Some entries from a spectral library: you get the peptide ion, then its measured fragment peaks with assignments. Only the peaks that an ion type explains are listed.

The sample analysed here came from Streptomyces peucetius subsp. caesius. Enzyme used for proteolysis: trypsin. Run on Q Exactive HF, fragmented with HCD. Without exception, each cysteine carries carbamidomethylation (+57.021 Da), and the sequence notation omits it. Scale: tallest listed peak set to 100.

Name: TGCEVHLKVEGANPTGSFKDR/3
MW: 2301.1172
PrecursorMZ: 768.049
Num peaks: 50
159.076 9 b2
171.113 8 int PT-CO
175.119 50 y1
184.109 6 int NP-CO
187.071 10 int EG
199.108 9 int PT
212.103 6 int NP
229.119 6 int EV
251.151 8 int HL
258.109 10 int EGA
290.081 6 int CE
290.144 4 y2
319.107 11 b3
379.242 5 int HLK
389.146 8 int CEV
418.239 4 y3
445.231 5 y8-H2O 2+
445.731 5 y8-NH3 2+
448.149 14 b4
454.236 42 y8 2+
502.743 4 y9-NH3 2+
511.256 8 y9 2+
565.305 6 y4
577.293 5 b10 2+
641.314 12 b12 2+
652.336 11 y5
656.281 10 a6
666.257 5 b6-H2O
684.278 12 b6
689.331 4 y13 2+
689.835 5 b13-NH3 2+
709.366 44 y6
753.386 7 y14 2+
779.356 8 b7-H2O
797.365 22 b7
810.416 31 y7
878.455 8 y16 2+
889.448 7 y8-H2O
890.443 9 y8-NH3
907.463 100 y8
1007.517 5 b9-NH3
1024.510 8 b9
1149.558 13 y11
1153.565 8 b10
1278.585 9 y12
1281.628 8 b12
1377.659 7 y13
1378.626 6 b13-NH3
1395.666 9 b13
1396.662 11 b13 13C
P(correct): 0.99